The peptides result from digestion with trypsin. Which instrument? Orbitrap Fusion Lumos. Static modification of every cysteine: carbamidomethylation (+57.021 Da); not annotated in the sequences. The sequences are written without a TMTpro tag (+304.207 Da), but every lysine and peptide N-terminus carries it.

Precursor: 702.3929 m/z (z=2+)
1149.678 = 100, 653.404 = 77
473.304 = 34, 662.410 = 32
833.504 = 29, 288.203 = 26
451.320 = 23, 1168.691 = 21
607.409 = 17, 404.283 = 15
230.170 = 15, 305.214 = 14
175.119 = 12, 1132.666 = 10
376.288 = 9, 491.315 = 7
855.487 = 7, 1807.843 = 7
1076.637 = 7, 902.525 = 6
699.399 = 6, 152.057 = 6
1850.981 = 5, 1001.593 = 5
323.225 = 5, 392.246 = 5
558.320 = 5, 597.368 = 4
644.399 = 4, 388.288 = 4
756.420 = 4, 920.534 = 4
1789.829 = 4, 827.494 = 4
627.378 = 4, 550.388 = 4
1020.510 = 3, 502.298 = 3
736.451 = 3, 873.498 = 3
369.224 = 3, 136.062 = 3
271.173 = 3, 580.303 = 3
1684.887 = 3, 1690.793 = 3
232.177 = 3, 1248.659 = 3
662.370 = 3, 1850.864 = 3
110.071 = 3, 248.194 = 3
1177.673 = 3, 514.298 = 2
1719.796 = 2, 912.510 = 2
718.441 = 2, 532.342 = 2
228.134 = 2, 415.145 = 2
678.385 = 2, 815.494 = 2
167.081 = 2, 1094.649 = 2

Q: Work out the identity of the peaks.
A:
intact tag: 305.21
a1: 376.29
b1: 404.28
y1: 451.32
b2-H3PO4: 473.30
y2: 550.39
y3: 607.41
parent-H3PO4++: 653.40
b4-H3PO4: 699.40
y4-H2O: 718.44
y4: 736.45
b5-H3PO4: 756.42
y5-H2O: 815.49
y5: 833.50
b6-H3PO4: 855.49
y6-H3PO4: 902.53

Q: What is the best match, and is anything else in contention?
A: VS(+79.97)PEGVK (high)

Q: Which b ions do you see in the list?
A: b1.

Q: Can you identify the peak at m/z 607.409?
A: The ion y3 gives the peak at m/z 607.409; it corresponds to the last 3 residues (GVK), charge 1+.

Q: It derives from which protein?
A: Small ubiquitin-related modifier (Sumo3, G3UZA7), residues 8 to 14.